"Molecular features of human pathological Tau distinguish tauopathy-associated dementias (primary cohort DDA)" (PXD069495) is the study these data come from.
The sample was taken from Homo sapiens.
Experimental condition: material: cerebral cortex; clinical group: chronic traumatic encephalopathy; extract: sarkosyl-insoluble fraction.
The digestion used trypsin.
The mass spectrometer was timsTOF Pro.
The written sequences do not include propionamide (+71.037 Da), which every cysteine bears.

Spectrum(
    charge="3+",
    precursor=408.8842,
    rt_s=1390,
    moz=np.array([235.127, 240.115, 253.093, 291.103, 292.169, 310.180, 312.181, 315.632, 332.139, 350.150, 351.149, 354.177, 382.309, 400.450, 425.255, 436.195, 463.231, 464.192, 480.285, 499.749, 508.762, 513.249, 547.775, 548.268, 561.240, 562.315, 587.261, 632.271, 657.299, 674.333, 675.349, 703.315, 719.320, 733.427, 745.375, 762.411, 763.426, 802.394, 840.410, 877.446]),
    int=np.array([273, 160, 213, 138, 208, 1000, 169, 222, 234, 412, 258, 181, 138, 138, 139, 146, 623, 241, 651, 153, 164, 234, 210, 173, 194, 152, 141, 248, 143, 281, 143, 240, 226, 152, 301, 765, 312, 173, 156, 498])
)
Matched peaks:
310.180 → y(2)
480.285 → y(4)
762.411 → y(7)
877.446 → y(8)
463.231 → b(4)
674.333 → b(6)
745.375 → b(7)
292.169 → y(2)-H2O
547.775 → y(10)-NH3 2+
657.299 → b(6)-NH3
253.093 → int HD
350.150 → int PHD
464.192 → int HDPN
Interpretation: IPHDPNAAVYK [high]
Modified residues: none; Elemental formula: C56H85N15O16; Calculated mass: 1223.6299 Da; Mass error: +0.7 ppm; Matched intensity: 52%; Backbone bonds with an ion: 5 of 10; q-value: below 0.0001; Protein: PH and SEC7 domain-containing protein 3 (PSD3, Q9NYI0); Organism: Homo sapiens; Specificity: one end was not made by the enzyme; Order taken from the database: I1-H3, P5-N6, A8-V9, Y10-K11